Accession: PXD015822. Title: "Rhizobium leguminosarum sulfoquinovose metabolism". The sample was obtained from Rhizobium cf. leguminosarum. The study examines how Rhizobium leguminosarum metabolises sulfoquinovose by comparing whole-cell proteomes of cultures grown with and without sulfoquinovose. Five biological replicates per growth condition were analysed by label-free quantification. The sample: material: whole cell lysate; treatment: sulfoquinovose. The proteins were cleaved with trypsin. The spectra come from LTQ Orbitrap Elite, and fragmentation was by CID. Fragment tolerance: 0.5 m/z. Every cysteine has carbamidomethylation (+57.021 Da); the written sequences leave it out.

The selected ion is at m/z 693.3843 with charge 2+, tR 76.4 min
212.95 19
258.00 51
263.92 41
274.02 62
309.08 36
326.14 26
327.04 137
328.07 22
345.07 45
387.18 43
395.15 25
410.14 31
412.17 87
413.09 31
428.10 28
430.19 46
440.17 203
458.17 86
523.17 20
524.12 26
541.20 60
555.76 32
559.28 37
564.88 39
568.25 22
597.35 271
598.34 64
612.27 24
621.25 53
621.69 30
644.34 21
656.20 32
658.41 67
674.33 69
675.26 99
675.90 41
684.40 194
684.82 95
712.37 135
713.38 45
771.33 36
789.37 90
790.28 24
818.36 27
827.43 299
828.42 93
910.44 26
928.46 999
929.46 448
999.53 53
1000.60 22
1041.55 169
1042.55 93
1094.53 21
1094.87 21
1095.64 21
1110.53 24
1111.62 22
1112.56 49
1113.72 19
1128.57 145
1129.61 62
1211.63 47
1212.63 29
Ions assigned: 258.00 -> b3+ | 274.02 -> y2+ | 327.04 -> b4-H2O+ | 345.07 -> b4+ | 387.18 -> y3+ | 430.19 -> a5+ | 440.17 -> b5-H2O+ | 458.17 -> b5+ | 541.20 -> b6-H2O+ | 559.28 -> b6+ | 564.88 -> y10++ | 597.35 -> y5+ | 598.34 -> y5+ M+1 | 656.20 -> b7-H2O+ | 674.33 -> b7+ | 684.40 -> parent-H2O++ | 712.37 -> y6+ | 713.38 -> y6+ M+1 | 771.33 -> b8-H2O+ | 789.37 -> b8+ | 790.28 -> b8+ M+1 | 827.43 -> y7+ | 828.42 -> y7+ M+1 | 910.44 -> y8-H2O+ | 928.46 -> y8+ | 929.46 -> y8+ M+1 | 999.53 -> b10+ | 1000.60 -> b10+ M+1 | 1041.55 -> y9+ | 1042.55 -> y9+ M+1 | 1094.53 -> b11-H2O+ | 1110.53 -> y10-H2O+ | 1112.56 -> b11+ | 1113.72 -> b11+ M+1 | 1128.57 -> y10+ | 1129.61 -> y10+ M+1 | 1211.63 -> b12+ | 1212.63 -> b12+ M+1
Putative IDs:
- SGLSITDDPLIVR, probability 99%
Error: -1.5 ppm; Backbone bonds with an ion: 9 of 12; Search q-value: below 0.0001; Stretches of unproven order: S1-L3, P9-L10